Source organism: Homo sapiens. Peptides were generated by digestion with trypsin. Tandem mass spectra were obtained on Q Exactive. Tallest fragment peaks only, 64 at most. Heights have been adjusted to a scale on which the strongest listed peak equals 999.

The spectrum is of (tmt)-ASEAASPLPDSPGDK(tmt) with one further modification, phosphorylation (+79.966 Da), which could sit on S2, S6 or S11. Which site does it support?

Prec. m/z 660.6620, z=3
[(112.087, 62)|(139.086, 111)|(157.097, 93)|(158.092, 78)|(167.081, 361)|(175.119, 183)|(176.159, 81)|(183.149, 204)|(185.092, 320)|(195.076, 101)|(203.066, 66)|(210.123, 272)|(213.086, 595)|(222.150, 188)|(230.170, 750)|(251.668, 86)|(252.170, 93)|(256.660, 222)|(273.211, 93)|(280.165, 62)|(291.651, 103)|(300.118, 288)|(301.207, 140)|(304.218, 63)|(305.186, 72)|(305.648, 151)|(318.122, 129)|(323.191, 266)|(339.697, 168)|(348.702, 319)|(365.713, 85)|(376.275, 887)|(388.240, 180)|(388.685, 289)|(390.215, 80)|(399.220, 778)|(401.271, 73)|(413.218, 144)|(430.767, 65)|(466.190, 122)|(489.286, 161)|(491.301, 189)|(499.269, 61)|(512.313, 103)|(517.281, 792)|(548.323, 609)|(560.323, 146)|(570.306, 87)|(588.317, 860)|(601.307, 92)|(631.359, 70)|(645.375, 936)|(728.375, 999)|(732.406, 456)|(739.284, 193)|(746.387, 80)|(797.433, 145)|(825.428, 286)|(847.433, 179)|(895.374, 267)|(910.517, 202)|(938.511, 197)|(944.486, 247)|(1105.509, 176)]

Judged by b2 at 388.240, b3 at 517.281 and b4 at 588.317, the fit is to S6 and not to S2. ion(s): y5 at 732.406, y6 at 847.433 and y7 at 944.486 | fits: S6 | does not fit: S11. It sits on S6: (tmt)-ASEAAS(ph)PLPDSPGDK(tmt).

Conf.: almost certain
Ions assigned: 157.10: internal-SP-CO | 167.08: internal-SP-H2O | 185.09: internal-SP | 203.07: internal-DS | 213.09: internal-PD | 230.17: whole tag | 273.21: a1 | 300.12: internal-PDS | 301.21: b1 | 323.19: y4++ | 376.28: y1 | 388.24: b2 | 489.29: a3 | 491.30: y2 | 499.27: b3-H2O | 517.28: b3 | 548.32: y3 | 560.32: a4 | 570.31: b4-H2O | 588.32: b4 | 645.38: y4 | 728.38: b6-H3PO4 | 732.41: y5 | 825.43: b7-H3PO4 | 847.43: y6 | 938.51: b8-H3PO4 | 944.49: y7